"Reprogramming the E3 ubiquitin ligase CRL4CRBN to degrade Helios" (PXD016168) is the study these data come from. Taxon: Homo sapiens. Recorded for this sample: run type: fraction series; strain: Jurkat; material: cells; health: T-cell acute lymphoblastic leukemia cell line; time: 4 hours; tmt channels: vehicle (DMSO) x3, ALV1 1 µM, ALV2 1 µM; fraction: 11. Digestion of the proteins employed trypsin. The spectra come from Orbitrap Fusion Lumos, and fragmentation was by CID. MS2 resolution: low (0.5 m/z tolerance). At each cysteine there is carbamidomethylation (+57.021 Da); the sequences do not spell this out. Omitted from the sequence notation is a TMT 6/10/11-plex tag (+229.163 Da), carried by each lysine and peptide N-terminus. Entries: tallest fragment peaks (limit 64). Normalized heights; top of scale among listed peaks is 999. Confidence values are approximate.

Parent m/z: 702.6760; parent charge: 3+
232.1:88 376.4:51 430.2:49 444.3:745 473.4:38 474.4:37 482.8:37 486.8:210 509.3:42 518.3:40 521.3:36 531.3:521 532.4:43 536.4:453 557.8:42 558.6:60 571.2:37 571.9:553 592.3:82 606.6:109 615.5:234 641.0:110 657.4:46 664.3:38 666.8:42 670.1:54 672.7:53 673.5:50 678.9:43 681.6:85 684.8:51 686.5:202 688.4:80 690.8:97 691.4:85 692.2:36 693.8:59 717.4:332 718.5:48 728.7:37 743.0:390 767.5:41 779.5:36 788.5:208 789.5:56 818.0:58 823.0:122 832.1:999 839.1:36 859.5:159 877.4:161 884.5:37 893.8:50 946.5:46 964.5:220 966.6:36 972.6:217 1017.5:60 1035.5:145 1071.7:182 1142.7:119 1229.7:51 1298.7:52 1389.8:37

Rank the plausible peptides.
IDEGSAGLVASCWSPDGR [99%]

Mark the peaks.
{"y2": 232.1, "y4": 444.3, "y5": 531.3, "y6": 717.4, "y7": 877.4, "y8": 964.5, "y8^2": 482.8, "y9": 1035.5, "y9^2": 518.3, "y13^2": 688.4, "b7": 859.5, "b8": 972.6, "b8^2": 486.8, "b9": 1071.7, "b9^2": 536.4, "b10": 1142.7, "b10^2": 571.9, "b11": 1229.7, "b12": 1389.8, "b13^2": 788.5, "b14^2": 832.1, "b17^2": 966.6, "y8-18": 946.5, "y9-18": 1017.5, "y9-18^2": 509.3, "b11-18^2": 606.6, "b12-18^2": 686.5, "b13-18^2": 779.5, "b14-18^2": 823.0, "b11^2 or y11-18^2": 615.5, "y5 iso1": 532.4, "y6 iso1": 718.5}

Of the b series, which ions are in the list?
b7, b8, b9, b10, b11, b12, b13, b14 and b17.